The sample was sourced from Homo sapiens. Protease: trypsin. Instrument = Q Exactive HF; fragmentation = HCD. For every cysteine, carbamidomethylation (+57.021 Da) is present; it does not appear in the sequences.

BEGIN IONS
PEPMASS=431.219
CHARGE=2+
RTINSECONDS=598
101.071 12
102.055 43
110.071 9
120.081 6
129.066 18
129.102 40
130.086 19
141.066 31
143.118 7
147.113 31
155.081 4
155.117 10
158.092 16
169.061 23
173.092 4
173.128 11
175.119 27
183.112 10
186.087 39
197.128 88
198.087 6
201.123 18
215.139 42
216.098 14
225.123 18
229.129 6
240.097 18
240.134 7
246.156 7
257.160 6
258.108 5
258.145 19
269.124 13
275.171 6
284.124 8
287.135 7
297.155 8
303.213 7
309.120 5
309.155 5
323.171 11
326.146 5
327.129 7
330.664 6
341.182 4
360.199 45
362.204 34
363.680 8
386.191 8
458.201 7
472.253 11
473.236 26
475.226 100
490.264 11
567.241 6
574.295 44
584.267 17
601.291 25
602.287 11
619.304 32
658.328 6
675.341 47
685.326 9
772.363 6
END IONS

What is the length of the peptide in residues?
It contains 7 residues.

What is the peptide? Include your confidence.
ELEQSQK (0.99)

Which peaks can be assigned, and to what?
* 101.071 = imm. Q
* 102.055 = a1
* 129.102 = y1-H2O
* 130.086 = y1-NH3
* 147.113 = y1
* 215.139 = a2
* 225.123 = b2-H2O
* 257.160 = y2-H2O
* 258.145 = y2-NH3
* 275.171 = y2
* 362.204 = y3
* 472.253 = y4-H2O
* 473.236 = y4-NH3
* 490.264 = y4
* 601.291 = y5-H2O
* 619.304 = y5

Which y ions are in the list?
y1, y2, y3, y4 and y5.

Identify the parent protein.
Myosin phosphatase Rho-interacting protein (MPRIP, Q6WCQ1), residues 682 to 688.

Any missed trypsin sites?
Missed cleavages: none.

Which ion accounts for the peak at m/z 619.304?
The annotation at m/z 619.304 is y5, which stands for the last 5 residues (EQSQK), charge 1+.